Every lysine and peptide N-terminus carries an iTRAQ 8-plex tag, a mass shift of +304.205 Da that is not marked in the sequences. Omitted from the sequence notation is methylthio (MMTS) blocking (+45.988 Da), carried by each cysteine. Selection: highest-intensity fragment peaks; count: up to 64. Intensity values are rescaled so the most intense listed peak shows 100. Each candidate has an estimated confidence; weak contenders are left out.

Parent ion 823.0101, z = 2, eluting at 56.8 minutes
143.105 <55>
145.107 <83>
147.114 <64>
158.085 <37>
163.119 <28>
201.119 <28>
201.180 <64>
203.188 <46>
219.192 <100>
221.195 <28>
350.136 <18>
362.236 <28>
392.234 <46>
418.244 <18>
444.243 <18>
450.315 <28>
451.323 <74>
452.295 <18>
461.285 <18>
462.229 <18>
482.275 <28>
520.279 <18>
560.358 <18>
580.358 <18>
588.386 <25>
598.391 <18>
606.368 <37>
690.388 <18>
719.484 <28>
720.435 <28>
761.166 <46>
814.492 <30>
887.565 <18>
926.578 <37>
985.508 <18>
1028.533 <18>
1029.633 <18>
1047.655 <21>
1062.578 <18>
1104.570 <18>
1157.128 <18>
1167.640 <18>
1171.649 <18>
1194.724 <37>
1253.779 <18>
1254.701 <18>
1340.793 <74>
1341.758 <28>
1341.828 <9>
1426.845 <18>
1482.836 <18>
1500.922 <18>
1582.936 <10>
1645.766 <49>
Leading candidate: STLINTLFK (very high)
Mods: only the fixed ones; Monoisotopic mass: 1644.0072 Da; Precursor error: -0.9 ppm; Bonds covered: 5 of 8; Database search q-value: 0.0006; Protein's organism: Homo sapiens; Neutral mass: 1644.006 Da
Fragment annotation:
- y(1), 451.323
- y(2), 598.391
- b(3), 606.368
- precursor-NH3++, 814.492
- y(5), 926.578
- b(7)-H2O, 1029.633
- b(7), 1047.655
- b(8), 1194.724
- y(8), 1253.779

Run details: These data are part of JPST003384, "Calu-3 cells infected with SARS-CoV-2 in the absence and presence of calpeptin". Taxon: Homo sapiens. Sample conditions: strain: Calu-3; material: cells. The proteins had been digested by trypsin. Mass spectrometer: TripleTOF 5600.